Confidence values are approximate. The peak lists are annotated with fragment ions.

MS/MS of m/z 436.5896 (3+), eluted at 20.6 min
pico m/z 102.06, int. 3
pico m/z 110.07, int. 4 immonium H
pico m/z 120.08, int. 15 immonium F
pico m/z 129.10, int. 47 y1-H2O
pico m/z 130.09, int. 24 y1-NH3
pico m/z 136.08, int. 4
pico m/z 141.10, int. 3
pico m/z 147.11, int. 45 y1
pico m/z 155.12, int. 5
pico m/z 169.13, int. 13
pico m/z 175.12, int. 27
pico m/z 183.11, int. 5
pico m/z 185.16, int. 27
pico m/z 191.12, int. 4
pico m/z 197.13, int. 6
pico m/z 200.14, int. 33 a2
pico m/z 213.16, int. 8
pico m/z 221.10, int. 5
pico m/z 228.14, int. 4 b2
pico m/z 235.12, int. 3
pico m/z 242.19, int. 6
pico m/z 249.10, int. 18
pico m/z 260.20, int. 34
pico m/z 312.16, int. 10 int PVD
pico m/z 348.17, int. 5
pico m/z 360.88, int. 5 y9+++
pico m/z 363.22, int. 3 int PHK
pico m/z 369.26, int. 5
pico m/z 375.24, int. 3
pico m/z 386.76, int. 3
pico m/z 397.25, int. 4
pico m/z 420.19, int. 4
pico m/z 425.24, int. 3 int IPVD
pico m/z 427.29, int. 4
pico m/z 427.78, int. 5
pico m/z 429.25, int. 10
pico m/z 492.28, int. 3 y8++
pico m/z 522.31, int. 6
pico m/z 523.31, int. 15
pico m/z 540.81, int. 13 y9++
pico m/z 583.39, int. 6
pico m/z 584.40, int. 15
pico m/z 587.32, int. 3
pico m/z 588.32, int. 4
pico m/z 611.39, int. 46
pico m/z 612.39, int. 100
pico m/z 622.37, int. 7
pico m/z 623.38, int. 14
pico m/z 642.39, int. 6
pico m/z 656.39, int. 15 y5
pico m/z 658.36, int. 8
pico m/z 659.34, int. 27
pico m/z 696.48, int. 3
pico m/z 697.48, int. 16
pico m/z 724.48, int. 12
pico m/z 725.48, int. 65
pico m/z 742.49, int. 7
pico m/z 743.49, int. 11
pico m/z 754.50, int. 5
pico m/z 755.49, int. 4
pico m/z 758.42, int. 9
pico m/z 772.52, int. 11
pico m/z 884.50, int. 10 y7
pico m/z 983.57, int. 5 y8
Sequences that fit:
1. NIPVDIPHKFK - 0.99
Elemental formula: C62H98N16O15 | Error: +5.5 ppm | Bond coverage: 5 of 10 | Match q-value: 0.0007 | From protein: GTP-dependent dephospho-CoA kinase (MMP0442, Q6M030) | Species: Methanococcus maripaludis

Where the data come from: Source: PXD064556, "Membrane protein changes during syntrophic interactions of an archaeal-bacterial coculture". Species listed for the study: Nitratidesulfovibrio vulgaris str. Hildenborough and Methanococcus maripaludis S2. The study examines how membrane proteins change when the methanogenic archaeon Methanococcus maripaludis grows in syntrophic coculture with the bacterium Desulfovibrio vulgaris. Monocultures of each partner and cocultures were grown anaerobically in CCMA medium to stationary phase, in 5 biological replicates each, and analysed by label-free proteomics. Conditions of this sample: treatment: monoculture; material: whole cells; medium: CCMA medium, anaerobic, 37 °C; time: stationary phase. enzyme=trypsin. The peptide ions were fragmented by HCD; the mass spectrometer was Orbitrap Exploris 480.